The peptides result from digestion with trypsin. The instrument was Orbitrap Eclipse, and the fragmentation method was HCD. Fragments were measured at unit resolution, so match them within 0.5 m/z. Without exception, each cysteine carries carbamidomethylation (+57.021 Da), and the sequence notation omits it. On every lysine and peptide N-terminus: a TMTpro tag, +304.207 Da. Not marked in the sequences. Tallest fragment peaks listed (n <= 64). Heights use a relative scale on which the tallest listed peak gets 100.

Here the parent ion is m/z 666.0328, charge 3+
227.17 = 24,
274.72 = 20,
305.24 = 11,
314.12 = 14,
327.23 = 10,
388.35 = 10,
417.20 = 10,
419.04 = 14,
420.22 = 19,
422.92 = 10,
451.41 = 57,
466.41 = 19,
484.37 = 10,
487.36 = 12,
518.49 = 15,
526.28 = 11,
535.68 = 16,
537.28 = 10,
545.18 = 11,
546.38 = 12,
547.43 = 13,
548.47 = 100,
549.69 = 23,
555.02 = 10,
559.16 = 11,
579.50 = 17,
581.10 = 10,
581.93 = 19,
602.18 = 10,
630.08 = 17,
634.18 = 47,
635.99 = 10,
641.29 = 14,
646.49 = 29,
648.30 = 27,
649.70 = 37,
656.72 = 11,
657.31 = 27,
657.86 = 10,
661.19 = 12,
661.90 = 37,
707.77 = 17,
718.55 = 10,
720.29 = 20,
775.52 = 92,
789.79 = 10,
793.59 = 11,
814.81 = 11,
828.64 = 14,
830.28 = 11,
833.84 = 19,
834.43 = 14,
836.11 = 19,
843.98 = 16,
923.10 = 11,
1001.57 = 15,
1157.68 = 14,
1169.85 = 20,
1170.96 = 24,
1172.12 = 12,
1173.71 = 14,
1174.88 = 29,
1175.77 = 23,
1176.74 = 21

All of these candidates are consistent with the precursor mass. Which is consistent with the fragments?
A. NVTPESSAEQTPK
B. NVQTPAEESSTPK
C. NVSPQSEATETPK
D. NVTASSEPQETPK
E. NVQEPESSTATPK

Option E: NVQEPESSTATPK. b and y ion matches: 8 for A, 9 for B, 9 for C, 7 for D and 12 for E.

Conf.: confident
Annotated peaks: 548.47 is y2, 775.52 is b4, 451.41 is y1, 649.70 is y3, 646.49 is b3, 579.50 is b8-H2O^2, 630.08 is b9-H2O^2, 1001.57 is b6, 518.49 is b2, 1157.68 is b8-H2O, 789.79 is y12^2